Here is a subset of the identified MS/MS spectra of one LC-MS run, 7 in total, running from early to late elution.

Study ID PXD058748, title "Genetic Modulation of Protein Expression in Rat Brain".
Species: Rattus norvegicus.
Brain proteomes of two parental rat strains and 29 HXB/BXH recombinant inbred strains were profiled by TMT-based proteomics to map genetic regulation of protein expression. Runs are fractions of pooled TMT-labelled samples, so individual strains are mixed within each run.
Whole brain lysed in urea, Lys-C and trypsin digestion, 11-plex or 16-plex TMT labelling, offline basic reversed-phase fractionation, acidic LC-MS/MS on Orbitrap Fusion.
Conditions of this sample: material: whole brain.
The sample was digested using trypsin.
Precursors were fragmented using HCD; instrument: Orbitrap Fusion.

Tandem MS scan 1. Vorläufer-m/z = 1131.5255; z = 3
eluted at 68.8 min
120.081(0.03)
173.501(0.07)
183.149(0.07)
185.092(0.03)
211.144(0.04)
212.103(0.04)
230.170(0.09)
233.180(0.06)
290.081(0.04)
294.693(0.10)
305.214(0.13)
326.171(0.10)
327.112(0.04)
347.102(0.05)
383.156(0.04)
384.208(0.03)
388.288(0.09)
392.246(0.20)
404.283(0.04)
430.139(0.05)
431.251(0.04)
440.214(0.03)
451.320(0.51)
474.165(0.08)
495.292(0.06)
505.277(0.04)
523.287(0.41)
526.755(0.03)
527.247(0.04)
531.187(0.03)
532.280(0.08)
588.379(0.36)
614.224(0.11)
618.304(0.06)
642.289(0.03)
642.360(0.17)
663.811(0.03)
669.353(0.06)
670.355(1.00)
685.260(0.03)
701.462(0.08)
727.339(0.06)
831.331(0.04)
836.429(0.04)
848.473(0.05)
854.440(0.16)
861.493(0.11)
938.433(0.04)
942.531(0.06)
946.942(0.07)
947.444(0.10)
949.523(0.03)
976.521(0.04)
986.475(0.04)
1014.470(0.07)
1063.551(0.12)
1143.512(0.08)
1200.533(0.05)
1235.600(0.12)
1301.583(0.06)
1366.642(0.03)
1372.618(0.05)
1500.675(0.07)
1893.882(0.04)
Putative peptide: (tmtpro)-SMFPSC(cam)EGTAQPLDNSMGDSDC(cam)LHK(tmtpro) - 0.99
Source protein: Cannabinoid receptor 1 (Cnr1, P20272)
What each peak is: [(120.08, "imm. F"), (183.15, "PL-CO internal"), (185.09, "PS internal"), (211.14, "PL internal"), (290.08, "C(cam)E internal"), (294.69, "y2^2"), (305.21, "tag ion"), (326.17, "PLD internal"), (347.10, "C(cam)EG internal"), (392.25, "b1"), (431.25, "y4^2"), (440.21, "PLDN internal"), (451.32, "y1"), (474.17, "PSC(cam)E internal"), (495.29, "a2"), (505.28, "b2-H2O"), (523.29, "b2"), (527.25, "PLDNS internal"), (531.19, "PSC(cam)EG internal"), (532.28, "y6^2"), (588.38, "y2"), (618.30, "y8^2"), (642.36, "a3"), (670.36, "b3"), (701.46, "y3"), (727.34, "y10^2"), (836.43, "b5-H2O"), (854.44, "b5"), (861.49, "y4"), (938.43, "y14-NH3^2"), (946.94, "y14^2"), (947.44, "y14^2 13C"), (976.52, "y5"), (986.48, "a6"), (1014.47, "b6"), (1063.55, "y6"), (1143.51, "b7"), (1200.53, "b8"), (1235.60, "y8"), (1301.58, "b9"), (1366.64, "y9"), (1372.62, "b10"), (1500.68, "b11")]

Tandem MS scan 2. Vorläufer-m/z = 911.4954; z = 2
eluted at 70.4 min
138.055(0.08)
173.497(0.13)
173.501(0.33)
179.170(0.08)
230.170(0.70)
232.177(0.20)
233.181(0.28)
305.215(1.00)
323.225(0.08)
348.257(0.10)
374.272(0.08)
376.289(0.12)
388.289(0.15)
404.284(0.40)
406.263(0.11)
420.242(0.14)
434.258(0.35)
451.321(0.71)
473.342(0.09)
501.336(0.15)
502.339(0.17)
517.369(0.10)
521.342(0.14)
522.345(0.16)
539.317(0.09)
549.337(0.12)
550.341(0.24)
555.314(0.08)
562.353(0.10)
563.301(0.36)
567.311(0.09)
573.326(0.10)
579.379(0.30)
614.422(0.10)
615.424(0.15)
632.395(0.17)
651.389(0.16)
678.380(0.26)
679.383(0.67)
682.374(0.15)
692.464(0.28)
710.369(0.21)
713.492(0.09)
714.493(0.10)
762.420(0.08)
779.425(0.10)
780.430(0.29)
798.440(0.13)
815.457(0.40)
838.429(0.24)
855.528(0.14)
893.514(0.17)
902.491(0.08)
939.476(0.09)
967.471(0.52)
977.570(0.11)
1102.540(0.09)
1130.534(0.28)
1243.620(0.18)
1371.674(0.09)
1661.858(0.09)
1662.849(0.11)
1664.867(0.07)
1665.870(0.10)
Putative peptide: (tmtpro)-EEFQEYLQK(tmtpro) - 0.99
What each peak is: [(305.22, "tag ion"), (406.26, "a1"), (434.26, "b1"), (451.32, "y1"), (562.35, "y2-NH3"), (563.30, "b2"), (579.38, "y2"), (682.37, "a3"), (692.46, "y3"), (710.37, "b3"), (838.43, "b4"), (855.53, "y4"), (902.49, "parent-H2O^2"), (939.48, "a5"), (967.47, "b5"), (1102.54, "a6"), (1130.53, "b6"), (1243.62, "b7"), (1371.67, "b8")]

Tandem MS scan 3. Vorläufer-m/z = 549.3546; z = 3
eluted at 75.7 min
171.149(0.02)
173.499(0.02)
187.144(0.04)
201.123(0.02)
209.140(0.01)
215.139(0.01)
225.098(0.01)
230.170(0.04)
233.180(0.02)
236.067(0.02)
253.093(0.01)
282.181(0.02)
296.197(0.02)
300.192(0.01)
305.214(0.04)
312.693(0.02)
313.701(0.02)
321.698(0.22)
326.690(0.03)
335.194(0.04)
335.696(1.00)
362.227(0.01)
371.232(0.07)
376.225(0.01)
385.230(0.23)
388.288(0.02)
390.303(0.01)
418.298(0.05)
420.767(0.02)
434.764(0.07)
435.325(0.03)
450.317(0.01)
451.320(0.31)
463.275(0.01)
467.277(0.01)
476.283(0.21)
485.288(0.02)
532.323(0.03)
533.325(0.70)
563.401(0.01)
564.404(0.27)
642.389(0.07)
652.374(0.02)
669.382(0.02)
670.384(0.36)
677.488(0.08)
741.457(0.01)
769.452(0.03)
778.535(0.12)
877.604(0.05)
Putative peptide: (tmtpro)-LDHVVTIIK(tmtpro) - 0.99
What each peak is: [(187.14, "TI-CO internal"), (201.12, "VT internal"), (215.14, "TI internal"), (225.10, "DH-CO internal"), (253.09, "DH internal"), (282.18, "VVT-H2O internal"), (300.19, "VVT internal"), (305.21, "tag ion"), (326.69, "b3-H2O^2"), (335.70, "b3^2"), (376.23, "b4-H2O^2"), (385.23, "b4^2"), (390.30, "a1"), (418.30, "b1"), (434.76, "b5^2"), (451.32, "y1"), (476.28, "b6-H2O^2"), (485.29, "b6^2"), (533.33, "b2"), (564.40, "y2"), (642.39, "a3"), (652.37, "b3-H2O"), (670.38, "b3"), (677.49, "y3"), (741.46, "a4"), (769.45, "b4"), (778.54, "y4"), (877.60, "y5")]

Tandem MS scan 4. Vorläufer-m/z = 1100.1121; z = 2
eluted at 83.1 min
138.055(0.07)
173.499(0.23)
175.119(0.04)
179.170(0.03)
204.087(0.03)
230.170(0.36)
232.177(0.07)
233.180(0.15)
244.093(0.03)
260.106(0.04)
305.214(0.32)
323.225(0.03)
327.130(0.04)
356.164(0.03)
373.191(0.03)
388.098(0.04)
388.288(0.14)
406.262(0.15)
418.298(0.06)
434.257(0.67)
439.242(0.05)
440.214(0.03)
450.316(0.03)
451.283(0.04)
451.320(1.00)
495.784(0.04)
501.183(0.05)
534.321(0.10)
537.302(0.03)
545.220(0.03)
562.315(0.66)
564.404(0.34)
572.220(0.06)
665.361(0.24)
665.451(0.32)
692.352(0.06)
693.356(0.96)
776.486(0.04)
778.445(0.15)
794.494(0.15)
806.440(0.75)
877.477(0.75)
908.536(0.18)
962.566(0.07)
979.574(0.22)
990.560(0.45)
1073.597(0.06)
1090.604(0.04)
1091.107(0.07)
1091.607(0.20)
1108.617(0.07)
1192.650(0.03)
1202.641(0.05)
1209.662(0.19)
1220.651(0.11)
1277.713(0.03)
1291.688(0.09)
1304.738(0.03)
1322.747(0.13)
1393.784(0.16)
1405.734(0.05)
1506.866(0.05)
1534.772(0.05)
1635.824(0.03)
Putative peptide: (tmtpro)-EQMIALTEANETLK(tmtpro) - 0.99
Source protein: Golgin A3 (Golga3, D3ZLD5)
What each peak is: [(244.09, "NE internal"), (260.11, "QM internal"), (305.21, "tag ion"), (373.19, "QMI internal"), (406.26, "a1"), (434.26, "b1"), (451.32, "y1"), (534.32, "a2"), (562.32, "b2"), (564.40, "y2"), (665.36, "a3"), (665.45, "y3"), (693.36, "b3"), (776.49, "y4-H2O"), (778.45, "a4"), (794.49, "y4"), (806.44, "b4"), (877.48, "b5"), (908.54, "y5"), (962.57, "a6"), (979.57, "y6"), (990.56, "b6"), (1073.60, "b7-H2O"), (1090.60, "y7-H2O"), (1091.11, "parent-H2O^2"), (1091.61, "b7"), (1108.62, "y7"), (1192.65, "a8"), (1202.64, "b8-H2O"), (1209.66, "y8"), (1220.65, "b8"), (1291.69, "b9"), (1304.74, "y9-H2O"), (1322.75, "y9"), (1393.78, "y10"), (1405.73, "b10"), (1506.87, "y11"), (1534.77, "b11"), (1635.82, "b12")]

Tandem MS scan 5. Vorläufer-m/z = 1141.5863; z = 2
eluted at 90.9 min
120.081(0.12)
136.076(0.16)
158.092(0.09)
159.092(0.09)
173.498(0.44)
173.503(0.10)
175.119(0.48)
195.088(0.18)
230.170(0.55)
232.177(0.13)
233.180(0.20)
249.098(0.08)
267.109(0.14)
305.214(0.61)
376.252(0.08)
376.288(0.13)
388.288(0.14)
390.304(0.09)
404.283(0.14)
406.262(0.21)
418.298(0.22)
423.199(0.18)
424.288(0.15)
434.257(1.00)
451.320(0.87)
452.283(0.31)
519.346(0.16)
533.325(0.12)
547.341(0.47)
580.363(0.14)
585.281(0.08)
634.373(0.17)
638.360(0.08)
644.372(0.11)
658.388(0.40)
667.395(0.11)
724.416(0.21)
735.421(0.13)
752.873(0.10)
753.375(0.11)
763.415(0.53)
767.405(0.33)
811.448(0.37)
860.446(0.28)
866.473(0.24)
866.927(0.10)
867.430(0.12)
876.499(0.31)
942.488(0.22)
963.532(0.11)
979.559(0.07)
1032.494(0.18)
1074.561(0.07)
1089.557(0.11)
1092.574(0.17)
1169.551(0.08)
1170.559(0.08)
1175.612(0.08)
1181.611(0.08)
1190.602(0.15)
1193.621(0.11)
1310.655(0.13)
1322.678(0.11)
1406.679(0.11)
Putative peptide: (tmtpro)-EISELSETFMSGSEK(tmtpro) - 0.99
Source protein: GRIP and coiled-coil domain-containing protein 2 (Gcc2, D3ZZL9)
What each peak is: [(120.08, "imm. F"), (305.21, "tag ion"), (406.26, "a1"), (434.26, "b1"), (451.32, "y1"), (519.35, "a2"), (547.34, "b2"), (580.36, "y2"), (634.37, "b3"), (667.40, "y3"), (724.42, "y4"), (735.42, "a4"), (763.42, "b4"), (811.45, "y5"), (876.50, "b5"), (942.49, "y6"), (963.53, "b6"), (1074.56, "b7-H2O"), (1089.56, "y7"), (1092.57, "b7"), (1175.61, "b8-H2O"), (1190.60, "y8"), (1193.62, "b8"), (1322.68, "b9-H2O"), (1406.68, "y10")]
Likely interfering peptide: (tmtpro)-FWEVISDEHGIDPTGTYHGDSDLQLER [z=3] - y1 175.12, b2 638.36, y5 658.39, b3 767.41, y7 860.45, b4 866.47, b5 979.56, y9 1032.49, y10 1169.55, b7 1181.61, b8 1310.66

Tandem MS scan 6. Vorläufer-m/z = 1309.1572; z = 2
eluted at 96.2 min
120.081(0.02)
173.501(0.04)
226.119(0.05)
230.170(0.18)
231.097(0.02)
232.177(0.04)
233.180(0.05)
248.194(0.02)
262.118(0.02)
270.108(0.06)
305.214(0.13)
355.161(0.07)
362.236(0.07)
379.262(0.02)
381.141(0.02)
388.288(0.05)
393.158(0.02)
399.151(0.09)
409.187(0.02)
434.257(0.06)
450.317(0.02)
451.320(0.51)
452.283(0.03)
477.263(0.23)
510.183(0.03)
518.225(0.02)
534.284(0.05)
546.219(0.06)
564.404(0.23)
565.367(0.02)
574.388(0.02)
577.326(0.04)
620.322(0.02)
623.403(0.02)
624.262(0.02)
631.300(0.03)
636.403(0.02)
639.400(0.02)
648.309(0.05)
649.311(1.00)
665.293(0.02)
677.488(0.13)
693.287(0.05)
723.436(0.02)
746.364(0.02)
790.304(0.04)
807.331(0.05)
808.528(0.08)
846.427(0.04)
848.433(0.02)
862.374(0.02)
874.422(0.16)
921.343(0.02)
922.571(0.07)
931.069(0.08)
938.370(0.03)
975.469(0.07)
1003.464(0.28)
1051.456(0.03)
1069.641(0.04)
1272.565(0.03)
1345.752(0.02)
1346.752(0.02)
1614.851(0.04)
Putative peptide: (tmtpro)-GDGDPQEPGDEFFNMLIK(tmtpro) - 0.99
Source protein: G-protein-signaling modulator 1 (Gpsm1, Q9R080)
What each peak is: [(120.08, "imm. F"), (226.12, "PQ internal"), (262.12, "FN internal"), (270.11, "GDP internal"), (305.21, "tag ion"), (355.16, "PQE internal"), (362.24, "b1"), (393.16, "FNM internal"), (399.15, "EPGD internal"), (409.19, "FFN internal"), (451.32, "y1"), (477.26, "b2"), (534.28, "b3"), (546.22, "PGDEF internal"), (564.40, "y2"), (624.26, "PQEPGD internal"), (631.30, "b4-H2O"), (649.31, "b4"), (677.49, "y3"), (693.29, "PGDEFF internal"), (746.36, "b5"), (808.53, "y4"), (846.43, "a6"), (874.42, "b6"), (922.57, "y5"), (975.47, "a7"), (1003.46, "b7"), (1069.64, "y6"), (1272.57, "b10"), (1345.75, "y8"), (1346.75, "y8 13C"), (1614.85, "y11")]

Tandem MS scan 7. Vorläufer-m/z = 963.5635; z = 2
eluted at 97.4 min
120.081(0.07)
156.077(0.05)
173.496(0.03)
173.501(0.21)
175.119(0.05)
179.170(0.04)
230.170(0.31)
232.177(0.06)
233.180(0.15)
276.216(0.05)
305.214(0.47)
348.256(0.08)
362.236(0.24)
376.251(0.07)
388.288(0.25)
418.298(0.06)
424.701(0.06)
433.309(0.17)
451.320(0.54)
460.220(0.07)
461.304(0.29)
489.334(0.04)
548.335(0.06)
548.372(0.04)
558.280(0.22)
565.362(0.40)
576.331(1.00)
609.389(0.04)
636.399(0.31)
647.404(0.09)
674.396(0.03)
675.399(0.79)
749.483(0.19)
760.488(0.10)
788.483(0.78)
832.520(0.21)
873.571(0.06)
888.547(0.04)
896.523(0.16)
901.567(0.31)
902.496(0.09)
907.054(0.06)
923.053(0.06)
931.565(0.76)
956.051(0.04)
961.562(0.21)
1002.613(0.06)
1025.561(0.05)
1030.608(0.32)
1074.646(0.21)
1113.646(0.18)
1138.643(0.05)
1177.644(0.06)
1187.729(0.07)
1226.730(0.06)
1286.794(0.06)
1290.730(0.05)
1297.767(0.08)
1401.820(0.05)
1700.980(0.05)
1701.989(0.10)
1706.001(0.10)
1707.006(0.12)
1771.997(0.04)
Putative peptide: (tmtpro)-GVDVIIEM(ox)LANK(tmtpro) - 0.99
Source protein: Quinone oxidoreductase (Cryz, Q6AYT0)
What each peak is: [(305.21, "tag ion"), (362.24, "b1"), (433.31, "a2"), (451.32, "y1"), (461.30, "b2"), (548.34, "a3"), (565.36, "y2"), (576.33, "b3"), (636.40, "y3"), (647.40, "a4"), (675.40, "b4"), (749.48, "y4"), (760.49, "a5"), (788.48, "b5"), (832.52, "y5-CH4SO"), (873.57, "a6"), (896.52, "y5"), (901.57, "b6"), (931.57, "parent-CH4SO^2"), (961.56, "y6-CH4SO"), (1002.61, "a7"), (1025.56, "y6"), (1030.61, "b7"), (1074.65, "y7-CH4SO"), (1113.65, "b8-CH4SO"), (1138.64, "y7"), (1177.64, "b8"), (1187.73, "y8-CH4SO"), (1226.73, "b9-CH4SO"), (1286.79, "y9-CH4SO"), (1290.73, "b9"), (1297.77, "b10-CH4SO"), (1401.82, "y10-CH4SO")]